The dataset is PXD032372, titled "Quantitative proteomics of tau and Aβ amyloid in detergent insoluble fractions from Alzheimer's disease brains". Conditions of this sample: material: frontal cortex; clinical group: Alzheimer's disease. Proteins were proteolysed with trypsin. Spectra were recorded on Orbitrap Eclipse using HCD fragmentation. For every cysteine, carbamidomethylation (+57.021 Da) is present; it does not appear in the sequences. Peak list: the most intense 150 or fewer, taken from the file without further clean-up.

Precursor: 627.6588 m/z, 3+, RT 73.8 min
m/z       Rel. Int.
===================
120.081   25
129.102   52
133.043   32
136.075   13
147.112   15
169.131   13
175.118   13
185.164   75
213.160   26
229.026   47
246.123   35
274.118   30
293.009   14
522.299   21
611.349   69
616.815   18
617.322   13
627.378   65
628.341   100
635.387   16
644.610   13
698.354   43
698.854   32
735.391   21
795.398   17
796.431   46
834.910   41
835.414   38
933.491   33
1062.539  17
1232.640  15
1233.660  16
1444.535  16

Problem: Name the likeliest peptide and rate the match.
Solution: LVSWYGLEHGQPPIER
Estimated confidence: 99%
Other possibilities: none close

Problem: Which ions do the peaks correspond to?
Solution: 175.118 y1; 611.349 y5; 796.431 y7; 933.491 y8; 1062.539 y9; 1232.640 y11; 616.815 y11 2+; 698.354 y12 2+; 834.910 y14 2+; 213.160 b2; 185.164 a2; 246.123 int SW-CO; 274.118 int SW; 136.075 immonium Y; 617.322 y11 2+ iso1; 698.854 y12 2+ iso1; 835.414 y14 2+ iso1

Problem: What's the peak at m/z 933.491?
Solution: Peak m/z 933.491 -> y8: the last 8 residues (HGQPPIER), charge 1+.

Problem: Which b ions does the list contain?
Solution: b2.